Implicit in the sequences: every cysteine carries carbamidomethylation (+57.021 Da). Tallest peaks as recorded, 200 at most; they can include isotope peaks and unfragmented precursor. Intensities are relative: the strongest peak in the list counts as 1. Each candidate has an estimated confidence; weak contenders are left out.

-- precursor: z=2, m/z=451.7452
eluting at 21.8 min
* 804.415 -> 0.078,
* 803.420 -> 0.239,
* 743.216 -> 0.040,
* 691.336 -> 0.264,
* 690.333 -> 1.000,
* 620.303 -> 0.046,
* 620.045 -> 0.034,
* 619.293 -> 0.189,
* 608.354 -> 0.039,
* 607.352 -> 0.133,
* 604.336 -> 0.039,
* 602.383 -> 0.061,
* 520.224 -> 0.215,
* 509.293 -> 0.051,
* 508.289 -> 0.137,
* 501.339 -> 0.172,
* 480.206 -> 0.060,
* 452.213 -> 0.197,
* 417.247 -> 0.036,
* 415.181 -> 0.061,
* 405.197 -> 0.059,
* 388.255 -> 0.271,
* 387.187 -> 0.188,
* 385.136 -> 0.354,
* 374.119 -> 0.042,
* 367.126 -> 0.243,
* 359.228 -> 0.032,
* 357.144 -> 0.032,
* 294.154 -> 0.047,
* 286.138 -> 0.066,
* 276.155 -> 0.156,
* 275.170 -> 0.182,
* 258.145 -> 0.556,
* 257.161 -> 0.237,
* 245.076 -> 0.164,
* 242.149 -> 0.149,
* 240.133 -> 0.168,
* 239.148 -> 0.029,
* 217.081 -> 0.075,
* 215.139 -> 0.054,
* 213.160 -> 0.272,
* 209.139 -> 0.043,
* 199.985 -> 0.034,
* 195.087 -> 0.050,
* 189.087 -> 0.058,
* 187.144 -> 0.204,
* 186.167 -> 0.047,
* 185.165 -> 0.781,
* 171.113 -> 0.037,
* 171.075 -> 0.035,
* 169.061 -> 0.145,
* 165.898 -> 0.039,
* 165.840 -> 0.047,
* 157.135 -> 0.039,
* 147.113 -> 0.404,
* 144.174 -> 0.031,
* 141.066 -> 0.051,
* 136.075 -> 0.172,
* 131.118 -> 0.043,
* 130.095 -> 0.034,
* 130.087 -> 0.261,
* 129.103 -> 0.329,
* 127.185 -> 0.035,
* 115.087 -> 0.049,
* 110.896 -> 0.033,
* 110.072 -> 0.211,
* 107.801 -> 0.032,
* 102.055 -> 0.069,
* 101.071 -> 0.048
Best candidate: VLAVDEEK (99%)
Molecular formula: C39H67N9O15
Monoisotopic mass: 901.4757 Da
Precursor mass error: +0.2 ppm
Explained intensity: 56%
Backbone bonds with an ion: 7 of 7
Measured neutral mass: 901.476 Da
Residues whose order the peaks leave open: none
Annotated peaks:
y1 147.113
y2 276.155
y3 405.197
y4 520.224
y5 619.293
y6 690.333
y7 803.420
b2 213.160
y1-H2O 129.103
y1-NH3 130.087
y2-H2O 258.145
y3-H2O 387.187
a2 185.165
AV internal 171.113
DE-CO internal 217.081
DE internal 245.076
AVD internal 286.138
DEE internal 374.119
AVDE internal 415.181
imm E 102.055
a2 M+1 186.167
y6 M+1 691.336

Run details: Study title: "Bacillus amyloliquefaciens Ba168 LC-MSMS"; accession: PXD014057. The sample was sourced from Bacillus amyloliquefaciens. Sample details: strain: Ba168 (CGMCC 6462); material: culture supernatant proteins; medium: inorganic nitrogen medium (glucose, ammonium sulfate); time: 72 h; extract: ammonium sulfate precipitate, tryptic digest. Proteins were subjected to digestion with trypsin. For these measurements the instrument was Q Exactive.